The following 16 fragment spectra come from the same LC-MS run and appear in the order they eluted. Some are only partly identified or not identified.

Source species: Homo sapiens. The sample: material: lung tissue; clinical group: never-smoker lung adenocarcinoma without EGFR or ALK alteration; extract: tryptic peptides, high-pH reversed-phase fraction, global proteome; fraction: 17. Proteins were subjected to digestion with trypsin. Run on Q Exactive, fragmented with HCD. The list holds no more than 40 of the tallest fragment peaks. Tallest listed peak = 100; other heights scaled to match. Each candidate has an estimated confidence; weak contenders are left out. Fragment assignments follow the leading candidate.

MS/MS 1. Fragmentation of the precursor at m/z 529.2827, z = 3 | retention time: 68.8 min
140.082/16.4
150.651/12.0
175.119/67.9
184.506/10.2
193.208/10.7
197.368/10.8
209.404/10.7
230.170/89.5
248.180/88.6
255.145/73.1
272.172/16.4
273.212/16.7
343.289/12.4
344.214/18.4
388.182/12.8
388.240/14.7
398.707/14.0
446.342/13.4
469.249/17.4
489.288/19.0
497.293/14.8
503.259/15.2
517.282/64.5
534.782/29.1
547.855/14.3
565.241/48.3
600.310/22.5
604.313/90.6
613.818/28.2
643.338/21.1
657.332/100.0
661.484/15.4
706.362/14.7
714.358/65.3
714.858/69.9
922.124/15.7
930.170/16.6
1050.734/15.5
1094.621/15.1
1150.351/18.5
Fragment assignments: y1+ 175.119, y2+ 272.172, y5+ 503.259, y6+ 600.310, y7+ 657.332, y11++ 534.782, b2+ 388.240, b3+ 517.282, b4+ 604.313, b11++ 613.818, y2-NH3+ 255.145, y8-NH3++ 398.707, a1+ 273.212, a3+ 489.288, intact tag 230.170
Best candidate: (+229.16)-ASESPARGPSGSPR via the M+1 peak
Match probability: 99%
Theoretical neutral mass: 1583.8219 Da
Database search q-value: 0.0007

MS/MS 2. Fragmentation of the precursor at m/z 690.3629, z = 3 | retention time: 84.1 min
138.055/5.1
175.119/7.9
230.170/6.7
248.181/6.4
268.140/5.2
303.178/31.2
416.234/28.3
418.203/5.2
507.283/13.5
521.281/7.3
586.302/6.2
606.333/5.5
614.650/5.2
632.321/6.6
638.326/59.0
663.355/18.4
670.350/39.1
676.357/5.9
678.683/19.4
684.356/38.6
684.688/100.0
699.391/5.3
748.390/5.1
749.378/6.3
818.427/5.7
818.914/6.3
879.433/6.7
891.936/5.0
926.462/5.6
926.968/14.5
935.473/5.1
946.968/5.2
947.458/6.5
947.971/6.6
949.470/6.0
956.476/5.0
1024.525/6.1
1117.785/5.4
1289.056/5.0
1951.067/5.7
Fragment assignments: y1+ 175.119, y3+ 303.178, y4+ 418.203, b2+ 416.234, b4+ 586.302, b5+ 699.391, b8++ 521.281, b10++ 606.333, b11++ 663.355, b13++ 748.390, y16-H2O++ 818.427, y16-NH3++ 818.914, b8-NH3+ 1024.525, prec-H2O+++ 684.356, prec-NH3+++ 684.688, intact tag 230.170
Best candidate: (+229.16)-GEP(+15.99)GLRGEIGNP(+15.99)GRDGAR
Match probability: 75%

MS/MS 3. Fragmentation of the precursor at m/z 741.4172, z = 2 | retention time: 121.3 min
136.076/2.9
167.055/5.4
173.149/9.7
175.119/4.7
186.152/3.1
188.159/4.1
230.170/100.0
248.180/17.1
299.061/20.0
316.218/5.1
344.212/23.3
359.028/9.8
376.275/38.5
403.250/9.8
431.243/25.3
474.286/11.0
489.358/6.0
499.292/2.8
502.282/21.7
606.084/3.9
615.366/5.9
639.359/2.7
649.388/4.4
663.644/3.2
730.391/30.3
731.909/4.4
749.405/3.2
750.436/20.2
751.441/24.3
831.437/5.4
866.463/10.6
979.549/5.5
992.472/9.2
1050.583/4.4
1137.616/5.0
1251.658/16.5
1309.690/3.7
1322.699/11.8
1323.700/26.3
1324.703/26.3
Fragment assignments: y1+ 376.275, y2+ 489.358, y3+ 649.388, y4+ 750.436, b1+ 344.212, b2+ 431.243, b3+ 502.282, b4+ 615.366, b5+ 730.391, b6+ 831.437, a1+ 316.218, a2+ 403.250, a3+ 474.286, intact tag 230.170, y4+ 13C 751.441
Best candidate: (+229.16)-NSALDTC(+57.02)IK(+229.16) via the M+2 peak
Match probability: 99%
Theoretical neutral mass: 1478.8169 Da
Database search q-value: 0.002

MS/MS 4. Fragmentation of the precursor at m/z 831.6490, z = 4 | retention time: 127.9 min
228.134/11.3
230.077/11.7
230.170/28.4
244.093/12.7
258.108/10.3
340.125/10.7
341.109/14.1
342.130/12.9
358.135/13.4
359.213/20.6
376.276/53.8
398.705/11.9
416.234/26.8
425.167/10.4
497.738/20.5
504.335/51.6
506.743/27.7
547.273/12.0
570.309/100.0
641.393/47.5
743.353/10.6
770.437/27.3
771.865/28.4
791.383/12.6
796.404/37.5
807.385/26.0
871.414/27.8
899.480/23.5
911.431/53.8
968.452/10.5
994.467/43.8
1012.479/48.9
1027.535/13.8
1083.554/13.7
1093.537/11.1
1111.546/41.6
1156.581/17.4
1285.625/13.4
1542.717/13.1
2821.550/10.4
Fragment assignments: y1+ 376.276, y2+ 504.335, y3+ 641.393, y4+ 770.437, y5+ 899.480, y6+ 1027.535, y7+ 1156.581, y8+ 1285.625, y10++ 743.353, y11+ 1542.717, y11++ 771.865, y12++ 807.385, y14++ 871.414, b1+ 359.213, b2+ 416.234, b4+ 570.309, b6+ 796.404, b7+ 911.431, b8+ 1012.479, b9+ 1111.546, b8-H2O+ 994.467, b9-H2O+ 1093.537, a9+ 1083.554, int. VQ 228.134, int. DN 230.077, int. QD 244.093, int. EQ 258.108, int. PED 342.130, int. QDN 358.135, intact tag 230.170
Best candidate: (+229.16)-EGPGPEDTVQDNLGAAGAEEEQEEHQK(+229.16) via the M+1 peak
Match probability: 99%
Theoretical neutral mass: 3321.5639 Da
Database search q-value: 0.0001

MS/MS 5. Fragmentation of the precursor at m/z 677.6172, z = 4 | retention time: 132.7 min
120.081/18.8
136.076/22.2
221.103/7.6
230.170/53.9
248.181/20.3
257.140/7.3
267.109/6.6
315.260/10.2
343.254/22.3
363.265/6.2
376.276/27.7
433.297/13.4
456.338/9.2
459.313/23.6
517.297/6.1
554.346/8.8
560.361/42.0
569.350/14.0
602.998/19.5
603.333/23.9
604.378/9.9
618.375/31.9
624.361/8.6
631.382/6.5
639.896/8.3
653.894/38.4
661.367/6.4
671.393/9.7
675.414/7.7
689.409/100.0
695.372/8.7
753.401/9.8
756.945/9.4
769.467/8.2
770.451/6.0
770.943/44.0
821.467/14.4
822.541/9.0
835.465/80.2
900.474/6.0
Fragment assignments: y1+ 376.276, y3+ 624.361, y4+ 753.401, y5+ 900.474, b1+ 343.254, b2+ 456.338, b4++ 363.265, b8++ 554.346, b9++ 618.375, b10++ 653.894, b11++ 689.409, b12++ 770.943, b13++ 835.465, b14+++ 602.998, y2-CH4SO+ 459.313, y3-CH4SO+ 560.361, b5-NH3+ 822.541, a1+ 315.260, prec-CH4SO++++ 661.367, int. EH 267.109, Imm-F 120.081, Imm-Y 136.076, intact tag 230.170, b14+++ 13C 603.333
Best candidate: (+229.16)-ILLRNPGNQAAYEHFETM(+15.99)K(+229.16) via the M+1 peak
Match probability: 99%
Theoretical neutral mass: 2705.4365 Da
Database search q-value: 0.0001

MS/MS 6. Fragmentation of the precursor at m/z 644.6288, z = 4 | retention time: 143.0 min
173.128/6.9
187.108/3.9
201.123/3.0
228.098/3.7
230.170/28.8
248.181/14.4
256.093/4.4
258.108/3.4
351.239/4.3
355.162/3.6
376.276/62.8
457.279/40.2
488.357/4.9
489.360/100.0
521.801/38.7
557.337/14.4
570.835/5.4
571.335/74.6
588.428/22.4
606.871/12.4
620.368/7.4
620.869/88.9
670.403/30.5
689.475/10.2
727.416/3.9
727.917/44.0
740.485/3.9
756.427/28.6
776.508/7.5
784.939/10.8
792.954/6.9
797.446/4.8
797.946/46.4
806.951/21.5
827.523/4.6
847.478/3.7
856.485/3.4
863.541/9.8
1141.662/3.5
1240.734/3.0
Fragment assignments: y1+ 376.276, y2+ 489.360, y3+ 588.428, y4+ 689.475, y5+ 776.508, y6+ 863.541, b3++ 351.239, b5++ 457.279, b6++ 521.801, b7+ 1141.662, b7++ 571.335, b8+ 1240.734, b8++ 620.869, b9++ 670.403, b10++ 727.917, b11++ 756.427, b12++ 806.951, b13++ 856.485, b12-H2O++ 797.946, b13-H2O++ 847.478, int. TV-CO 173.128, int. VS 187.108, int. TV 201.123, intact tag 230.170
Best candidate: (+229.16)-GGK(+229.16)PDEVVVDGTVSSTVLK(+229.16) via the M+1 peak
Match probability: 99%
Theoretical neutral mass: 2573.4885 Da
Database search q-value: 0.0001

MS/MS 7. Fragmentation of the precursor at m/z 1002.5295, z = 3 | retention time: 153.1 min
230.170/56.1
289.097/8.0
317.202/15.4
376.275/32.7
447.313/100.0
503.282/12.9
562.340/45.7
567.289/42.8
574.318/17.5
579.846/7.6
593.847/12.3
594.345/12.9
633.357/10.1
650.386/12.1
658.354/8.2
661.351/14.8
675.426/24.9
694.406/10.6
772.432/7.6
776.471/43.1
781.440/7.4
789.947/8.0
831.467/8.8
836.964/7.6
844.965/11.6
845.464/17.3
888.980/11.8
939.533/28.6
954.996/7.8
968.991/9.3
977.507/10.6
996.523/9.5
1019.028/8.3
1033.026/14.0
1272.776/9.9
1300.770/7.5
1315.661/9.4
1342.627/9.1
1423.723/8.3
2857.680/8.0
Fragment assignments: y1+ 376.275, y2+ 447.313, y3+ 562.340, y4+ 675.426, y5+ 776.471, y6+ 939.533, b5+ 772.432, b9++ 593.847, b10++ 650.386, b14++ 845.464, b15++ 888.980, b16++ 968.991, b17++ 1033.026, b4-NH3+ 658.354, int. C(+57.02)Q 289.097, intact tag 230.170, b9++ 13C 594.345
Best candidate: (+229.16)-GMTRPLSTLISSSQ(+0.98)SC(+57.02)QYTLDAK(+229.16) via the M+2 peak
Match probability: 55%
Not ruled out: (+229.16)-GMTRPLSTLISSSQSC(+57.02)QYTLDAK(+229.16) via the M+3 peak 25%; (+229.16)-GMTRPLSTLISSSQSC(+57.02)Q(+0.98)YTLDAK(+229.16) via the M+2 peak 10%

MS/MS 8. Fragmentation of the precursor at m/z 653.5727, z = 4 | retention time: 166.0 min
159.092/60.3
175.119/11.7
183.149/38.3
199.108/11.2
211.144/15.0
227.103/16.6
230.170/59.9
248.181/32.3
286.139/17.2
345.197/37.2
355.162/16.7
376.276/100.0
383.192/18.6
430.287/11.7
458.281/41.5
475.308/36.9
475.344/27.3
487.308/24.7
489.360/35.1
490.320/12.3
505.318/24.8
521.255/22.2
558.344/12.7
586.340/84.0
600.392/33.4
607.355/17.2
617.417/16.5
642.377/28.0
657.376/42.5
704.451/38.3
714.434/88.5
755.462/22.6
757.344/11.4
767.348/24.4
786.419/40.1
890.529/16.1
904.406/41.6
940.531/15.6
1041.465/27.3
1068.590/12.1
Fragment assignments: y1+ 175.119, y6+ 767.348, y7+ 904.406, y8+ 1041.465, b1+ 345.197, b2+ 458.281, b3+ 586.340, b4+ 657.376, b5+ 786.419, a2+ 430.287, a3+ 558.344, int. LGD 286.139, int. PLGD 383.192, Imm-W 159.092, intact tag 230.170
Best candidate: (+229.16)-DLQAETPLGDLWHHDFWGSR via the M+2 peak
Match probability: 90%
Theoretical neutral mass: 2608.2662 Da
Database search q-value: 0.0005

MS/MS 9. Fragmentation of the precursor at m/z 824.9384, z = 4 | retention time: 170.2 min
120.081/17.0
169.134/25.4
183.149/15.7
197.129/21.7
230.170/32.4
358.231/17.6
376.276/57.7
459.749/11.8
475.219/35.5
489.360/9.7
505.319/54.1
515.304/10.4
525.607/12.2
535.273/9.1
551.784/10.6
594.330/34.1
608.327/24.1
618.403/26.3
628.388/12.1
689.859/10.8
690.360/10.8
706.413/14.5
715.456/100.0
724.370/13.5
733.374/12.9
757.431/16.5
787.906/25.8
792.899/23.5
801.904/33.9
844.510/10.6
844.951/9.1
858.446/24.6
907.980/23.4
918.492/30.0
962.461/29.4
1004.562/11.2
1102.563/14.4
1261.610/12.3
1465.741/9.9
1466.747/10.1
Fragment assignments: y1+ 376.276, y2+ 505.319, y3+ 618.403, y4+ 715.456, y4++ 358.231, b3+ 515.304, b4+ 628.388, b5+ 757.431, b8-CH4SO+ 1102.563, b11-CH4SO+ 1465.741, int. VP-CO 169.134, int. VP 197.129, int. PVYD 475.219, Imm-F 120.081, intact tag 230.170, b11-CH4SO+ 13C 1466.747
Best candidate: (+229.16)-EVGIEFM(+15.99)DLYSHLVPVYDVEPLEK(+229.16) via the M+1 peak
Match probability: 80%
Not ruled out: (+229.16)-EVGIEFMDLYSHLVP(+15.99)VYDVEPLEK(+229.16) via the M+1 peak 10%

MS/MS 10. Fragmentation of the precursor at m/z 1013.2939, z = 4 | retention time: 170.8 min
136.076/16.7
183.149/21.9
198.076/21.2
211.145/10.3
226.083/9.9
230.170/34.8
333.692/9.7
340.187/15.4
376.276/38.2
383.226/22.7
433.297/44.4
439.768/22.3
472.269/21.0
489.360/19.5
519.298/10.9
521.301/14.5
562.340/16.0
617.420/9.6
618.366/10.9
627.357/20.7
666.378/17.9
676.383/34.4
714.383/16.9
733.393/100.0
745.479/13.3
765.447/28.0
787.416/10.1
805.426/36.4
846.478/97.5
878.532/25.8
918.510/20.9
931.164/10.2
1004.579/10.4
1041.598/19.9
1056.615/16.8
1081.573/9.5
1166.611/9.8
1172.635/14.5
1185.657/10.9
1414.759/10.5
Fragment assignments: y1+ 376.276, y2+ 433.297, y3+ 562.340, y4+ 676.383, y5+ 805.426, y6+ 918.510, y7+ 1081.573, b3+ 519.298, b4+ 618.366, b5+ 733.393, b6+ 846.478, b8+ 1056.615, b9+ 1185.657, y5-H2O+ 787.416, int. LP-CO 183.149, int. LP 211.145, int. PIE 340.187, Imm-Y 136.076, intact tag 230.170
Best candidate: (+229.16)-TSTVDLPIENQLLWQIDREM(+15.99)LNLYIENEGK(+229.16) via the M+1 peak
Match probability: 80%
Not ruled out: (+229.16)-TSTVDLPIENQLLW(+15.99)QIDREMLNLYIENEGK(+229.16) via the M+1 peak 5%

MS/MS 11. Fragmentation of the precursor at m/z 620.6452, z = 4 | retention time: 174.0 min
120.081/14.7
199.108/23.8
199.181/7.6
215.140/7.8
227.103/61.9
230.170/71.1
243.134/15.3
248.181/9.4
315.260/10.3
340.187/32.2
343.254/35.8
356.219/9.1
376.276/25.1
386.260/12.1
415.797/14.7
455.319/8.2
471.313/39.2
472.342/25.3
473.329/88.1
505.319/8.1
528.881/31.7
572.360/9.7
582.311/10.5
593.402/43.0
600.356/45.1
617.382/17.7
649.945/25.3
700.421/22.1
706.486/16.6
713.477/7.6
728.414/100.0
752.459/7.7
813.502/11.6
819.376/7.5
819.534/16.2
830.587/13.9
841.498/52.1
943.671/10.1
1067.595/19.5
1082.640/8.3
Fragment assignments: y1+ 376.276, y2+ 473.329, y3+ 830.587, y3++ 415.797, y4+ 943.671, y4++ 472.342, y5++ 528.881, y6++ 593.402, y7++ 649.945, y8++ 706.486, y10++ 819.534, b1+ 343.254, b2+ 471.313, b3+ 600.356, b4+ 728.414, b5+ 841.498, b7+ 1067.595, y2-H2O+ 455.319, a1+ 315.260, a3+ 572.360, a4+ 700.421, a5+ 813.502, int. PE-CO 199.108, int. EL-CO 215.140, int. PE 227.103, int. EL 243.134, int. LPE 340.187, int. ELL 356.219, int. PELLE 582.311, int. EIIK(+229.16) 713.477, intact tag 230.170
Best candidate: (+229.16)-LQEQLPELLEIIK(+229.16)PK(+229.16) via the M+1 peak
Match probability: 99%
Theoretical neutral mass: 2477.5441 Da
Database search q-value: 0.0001

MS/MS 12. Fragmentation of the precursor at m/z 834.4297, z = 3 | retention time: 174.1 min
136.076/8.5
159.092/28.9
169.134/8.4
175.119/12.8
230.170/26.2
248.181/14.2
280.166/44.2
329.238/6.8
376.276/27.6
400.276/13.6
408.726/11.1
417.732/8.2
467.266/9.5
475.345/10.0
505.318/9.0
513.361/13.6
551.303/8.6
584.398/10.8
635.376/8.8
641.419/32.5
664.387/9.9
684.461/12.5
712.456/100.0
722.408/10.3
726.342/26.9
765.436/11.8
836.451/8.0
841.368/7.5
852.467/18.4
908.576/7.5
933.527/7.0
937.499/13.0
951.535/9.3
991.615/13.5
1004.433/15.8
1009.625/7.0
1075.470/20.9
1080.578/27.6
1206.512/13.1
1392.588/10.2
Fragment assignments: y1+ 175.119, y6+ 726.342, y7+ 841.368, y8+ 1004.433, y9+ 1075.470, y10+ 1206.512, y11+ 1392.588, b1+ 329.238, b2+ 400.276, b3+ 513.361, b4+ 584.398, b5+ 641.419, b6+ 712.456, b8+ 908.576, b9+ 1009.625, b9-H2O+ 991.615, a6+ 684.461, Imm-Y 136.076, Imm-W 159.092, intact tag 230.170
Best candidate: (+229.16)-VAIAGAPVTVWMAYDTGYTER via the M+1 peak
Match probability: 99%
Theoretical neutral mass: 2499.2671 Da
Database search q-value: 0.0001

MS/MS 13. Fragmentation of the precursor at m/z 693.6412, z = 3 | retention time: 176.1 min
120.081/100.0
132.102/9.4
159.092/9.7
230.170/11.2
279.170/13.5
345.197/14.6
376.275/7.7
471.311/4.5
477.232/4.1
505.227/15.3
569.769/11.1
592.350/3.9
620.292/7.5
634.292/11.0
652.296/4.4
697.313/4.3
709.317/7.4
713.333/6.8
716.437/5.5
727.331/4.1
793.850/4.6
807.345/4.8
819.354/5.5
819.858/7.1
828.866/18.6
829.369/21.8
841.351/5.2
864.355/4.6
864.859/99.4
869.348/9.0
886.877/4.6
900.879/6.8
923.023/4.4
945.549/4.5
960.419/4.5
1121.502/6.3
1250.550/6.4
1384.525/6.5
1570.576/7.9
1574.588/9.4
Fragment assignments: y1+ 132.102, y2+ 279.170, b1+ 345.197, b2+ 505.227, b3+ 652.296, b4+ 709.317, b5+ 869.348, b7++ 569.769, b8++ 634.292, b9++ 727.331, b10++ 807.345, b11++ 864.859, b7-NH3+ 1121.502, b8-NH3+ 1250.550, a2+ 477.232, a5+ 841.351, Imm-F 120.081, Imm-W 159.092, intact tag 230.170
Best candidate: (+229.16)-DC(+57.02)FGC(+57.02)LREWC(+57.02)DAFL via the M+1 peak
Match probability: 99%
Theoretical neutral mass: 2076.9059 Da
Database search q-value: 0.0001

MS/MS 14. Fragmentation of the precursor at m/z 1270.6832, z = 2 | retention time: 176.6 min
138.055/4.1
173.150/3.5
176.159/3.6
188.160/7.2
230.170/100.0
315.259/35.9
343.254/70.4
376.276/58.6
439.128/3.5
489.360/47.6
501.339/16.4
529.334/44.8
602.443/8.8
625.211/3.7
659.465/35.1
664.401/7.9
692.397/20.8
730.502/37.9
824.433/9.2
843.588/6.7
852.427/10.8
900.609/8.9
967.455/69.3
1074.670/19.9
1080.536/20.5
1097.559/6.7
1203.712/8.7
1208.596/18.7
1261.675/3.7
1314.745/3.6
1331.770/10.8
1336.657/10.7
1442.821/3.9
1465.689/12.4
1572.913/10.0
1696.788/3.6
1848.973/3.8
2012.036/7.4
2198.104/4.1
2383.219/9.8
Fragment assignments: y1+ 376.276, y2+ 489.360, y3+ 602.443, y4+ 659.465, y5+ 730.502, y6+ 843.588, y7+ 900.609, y9+ 1074.670, y10+ 1203.712, y11+ 1331.770, y13+ 1572.913, b1+ 343.254, b2+ 529.334, b3+ 692.397, b4+ 852.427, b5+ 967.455, b6+ 1080.536, b7+ 1208.596, b8+ 1336.657, b9+ 1465.689, b12+ 1696.788, y11-NH3+ 1314.745, a1+ 315.259, a2+ 501.339, a3+ 664.401, a4+ 824.433, prec-NH3++ 1261.675, int. YC(+57.02)D 439.128, int. WYC(+57.02)D 625.211, intact tag 230.170
Best candidate: (+229.16)-LWYC(+57.02)DLQQESSGIAGILK(+229.16) via the M+1 peak
Match probability: 99%
Theoretical neutral mass: 2538.3558 Da
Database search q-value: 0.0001

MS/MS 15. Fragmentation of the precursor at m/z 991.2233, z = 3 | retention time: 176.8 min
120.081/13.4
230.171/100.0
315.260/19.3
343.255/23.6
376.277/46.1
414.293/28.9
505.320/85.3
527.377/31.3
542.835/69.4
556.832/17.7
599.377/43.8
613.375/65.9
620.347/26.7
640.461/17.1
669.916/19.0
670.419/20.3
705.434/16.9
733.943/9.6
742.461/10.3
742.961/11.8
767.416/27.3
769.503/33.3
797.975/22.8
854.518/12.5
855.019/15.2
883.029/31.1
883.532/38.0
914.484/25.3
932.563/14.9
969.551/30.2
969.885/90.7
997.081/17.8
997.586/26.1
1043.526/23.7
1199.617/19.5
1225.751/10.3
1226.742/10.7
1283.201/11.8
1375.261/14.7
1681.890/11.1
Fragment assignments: y1+ 376.277, y2+ 505.320, y3+ 620.347, y4+ 767.416, y5+ 914.484, y6+ 1043.526, y8+ 1199.617, y13+ 1681.890, b1+ 343.255, b2+ 414.293, b3+ 527.377, b4+ 640.461, b5+ 769.503, b6+ 932.563, a1+ 315.260, prec-CH4SO+++ 969.551, Imm-F 120.081, intact tag 230.171, prec-CH4SO+++ 13C 969.885
Best candidate: (+229.16)-LAIIEYM(+15.99)PLLAGQLGVEFFDEK(+229.16) via the M+1 peak
Match probability: 80%
Not ruled out: (+229.16)-LAIIEYMP(+15.99)LLAGQLGVEFFDEK(+229.16) via the M+1 peak 10%

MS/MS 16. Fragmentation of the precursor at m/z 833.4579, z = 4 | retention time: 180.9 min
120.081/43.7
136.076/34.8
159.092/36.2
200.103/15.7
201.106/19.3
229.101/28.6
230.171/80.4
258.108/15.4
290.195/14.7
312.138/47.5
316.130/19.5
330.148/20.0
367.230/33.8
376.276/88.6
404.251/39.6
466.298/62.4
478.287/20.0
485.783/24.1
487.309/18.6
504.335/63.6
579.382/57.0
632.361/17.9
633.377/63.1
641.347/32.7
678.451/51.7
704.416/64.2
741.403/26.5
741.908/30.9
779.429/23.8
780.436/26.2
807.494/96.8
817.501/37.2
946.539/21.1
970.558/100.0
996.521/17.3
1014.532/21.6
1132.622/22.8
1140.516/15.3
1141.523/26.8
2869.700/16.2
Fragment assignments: y1+ 376.276, y2+ 504.335, y3+ 633.377, y4+ 704.416, y5+ 817.501, y6+ 946.539, y7+ 1132.622, b1+ 367.230, b2+ 466.298, b3+ 579.382, b3++ 290.195, b4+ 678.451, b5+ 807.494, b5++ 404.251, b6+ 970.558, b6++ 485.783, y2-NH3+ 487.309, b9-H2O++ 641.347, b11-H2O++ 741.403, int. AQ 200.103, int. PM-CO 201.106, int. PM 229.101, int. QE 258.108, int. PMT-H2O 312.138, int. WE 316.130, int. PMT 330.148, Imm-Y 136.076, Imm-W 159.092, intact tag 230.171, b11-H2O++ 13C 741.908
Best candidate: (+229.16)-HVLVEYPMTLSLAAAQELWELAEQK(+229.16) via the M+3 peak
Match probability: 98%
Theoretical neutral mass: 3326.7990 Da
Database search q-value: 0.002